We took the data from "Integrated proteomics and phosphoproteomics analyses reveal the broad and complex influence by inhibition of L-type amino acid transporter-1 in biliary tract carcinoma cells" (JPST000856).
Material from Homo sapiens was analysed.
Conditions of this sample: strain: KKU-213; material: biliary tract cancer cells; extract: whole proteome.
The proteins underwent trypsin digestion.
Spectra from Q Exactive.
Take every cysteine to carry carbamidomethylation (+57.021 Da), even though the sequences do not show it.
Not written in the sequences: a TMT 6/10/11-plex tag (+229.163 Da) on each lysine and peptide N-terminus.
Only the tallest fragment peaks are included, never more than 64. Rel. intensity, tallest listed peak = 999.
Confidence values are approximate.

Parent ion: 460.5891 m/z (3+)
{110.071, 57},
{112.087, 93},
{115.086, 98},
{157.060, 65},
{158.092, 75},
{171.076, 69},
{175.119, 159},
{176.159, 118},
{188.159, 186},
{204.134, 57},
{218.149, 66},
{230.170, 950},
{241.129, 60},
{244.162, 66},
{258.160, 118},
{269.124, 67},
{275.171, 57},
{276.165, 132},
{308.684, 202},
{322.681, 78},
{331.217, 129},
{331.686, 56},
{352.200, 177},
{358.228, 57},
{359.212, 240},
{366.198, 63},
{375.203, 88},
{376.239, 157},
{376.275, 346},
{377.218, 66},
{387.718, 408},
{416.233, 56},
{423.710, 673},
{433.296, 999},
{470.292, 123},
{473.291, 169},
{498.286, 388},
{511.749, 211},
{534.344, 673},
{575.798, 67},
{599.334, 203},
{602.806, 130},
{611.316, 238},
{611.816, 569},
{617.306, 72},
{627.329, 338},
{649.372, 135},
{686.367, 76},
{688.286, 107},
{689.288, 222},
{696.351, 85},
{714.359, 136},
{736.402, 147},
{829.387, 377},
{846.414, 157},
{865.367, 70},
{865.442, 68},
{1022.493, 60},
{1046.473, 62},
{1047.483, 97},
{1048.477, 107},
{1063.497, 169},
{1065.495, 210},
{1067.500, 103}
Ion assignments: 376.275 y1 +K; 433.296 y2 +G; 534.344 y3 +T; 649.372 y4 +D; 736.402 y5 +S; 865.442 y6 +E; 359.212 b1 +E; 258.160 b2 2+ +R; 322.681 b3 2+ +E; 366.198 b4 2+ +S; 846.414 b5 +D; 423.710 b5 2+; 498.286 b2-NH3; 627.329 b3-NH3; 714.359 b4-NH3; 829.387 b5-NH3; 331.217 a1; 112.087 immonium R-NH3; 230.170 cleaved tag
Suggested sequence: ERESDTGK
Confidence: 99%
Next best: none close
Modified residues: only the fixed ones
Calculated mass: 1378.7458 Da
Intensity explained: 52%
Cleavages seen: 7 of 7
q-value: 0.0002
Protein match: SWI/SNF complex subunit SMARCC1 (SMARCC1, Q92922)
Species: Homo sapiens
Neutral mass: 1378.745 Da
Stretches of unproven order: none